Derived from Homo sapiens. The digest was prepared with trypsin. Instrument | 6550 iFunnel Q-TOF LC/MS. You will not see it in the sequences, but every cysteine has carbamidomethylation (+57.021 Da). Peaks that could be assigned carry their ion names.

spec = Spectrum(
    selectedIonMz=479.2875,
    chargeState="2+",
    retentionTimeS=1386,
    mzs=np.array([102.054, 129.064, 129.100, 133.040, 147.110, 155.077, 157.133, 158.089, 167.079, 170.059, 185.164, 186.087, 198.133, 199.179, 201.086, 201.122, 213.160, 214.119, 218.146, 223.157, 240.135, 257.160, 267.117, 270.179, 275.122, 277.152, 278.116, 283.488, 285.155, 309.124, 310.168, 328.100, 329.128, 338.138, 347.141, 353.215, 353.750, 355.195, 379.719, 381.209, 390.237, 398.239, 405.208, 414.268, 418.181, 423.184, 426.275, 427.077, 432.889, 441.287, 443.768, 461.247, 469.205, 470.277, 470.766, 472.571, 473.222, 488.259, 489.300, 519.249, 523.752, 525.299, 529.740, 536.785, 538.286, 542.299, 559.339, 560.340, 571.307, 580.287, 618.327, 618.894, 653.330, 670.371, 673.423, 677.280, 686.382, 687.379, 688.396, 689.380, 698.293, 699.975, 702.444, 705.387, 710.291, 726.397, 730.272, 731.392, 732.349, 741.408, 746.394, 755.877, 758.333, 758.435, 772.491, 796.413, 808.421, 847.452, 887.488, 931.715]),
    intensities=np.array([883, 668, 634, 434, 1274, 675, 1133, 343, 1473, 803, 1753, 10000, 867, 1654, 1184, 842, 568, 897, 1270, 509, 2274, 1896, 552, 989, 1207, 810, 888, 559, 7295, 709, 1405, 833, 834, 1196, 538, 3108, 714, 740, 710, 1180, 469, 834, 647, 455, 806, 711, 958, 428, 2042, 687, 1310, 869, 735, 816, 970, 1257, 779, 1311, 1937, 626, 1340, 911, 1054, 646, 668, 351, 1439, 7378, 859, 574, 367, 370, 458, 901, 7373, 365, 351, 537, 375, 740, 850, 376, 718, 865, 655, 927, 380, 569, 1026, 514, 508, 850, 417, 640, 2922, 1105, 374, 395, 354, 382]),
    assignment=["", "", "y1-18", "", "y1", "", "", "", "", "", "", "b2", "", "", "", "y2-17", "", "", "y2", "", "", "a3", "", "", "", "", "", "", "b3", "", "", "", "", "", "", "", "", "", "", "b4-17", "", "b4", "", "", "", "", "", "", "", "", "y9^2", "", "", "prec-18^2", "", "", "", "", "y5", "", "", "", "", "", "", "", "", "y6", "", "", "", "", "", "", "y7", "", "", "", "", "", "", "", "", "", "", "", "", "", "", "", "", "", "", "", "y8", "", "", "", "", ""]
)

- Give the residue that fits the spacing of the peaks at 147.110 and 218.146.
  Subtraction gives 71.036, which matches the residue mass of alanine (A) (71.037).

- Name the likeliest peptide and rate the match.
  ANVIASALAK 99%

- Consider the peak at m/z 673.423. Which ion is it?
  The ion y7 gives the peak at m/z 673.423; it corresponds to the last 7 residues (IASALAK), charge 1+.

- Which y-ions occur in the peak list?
  y1, y2, y5, y6, y7, y8 and y9.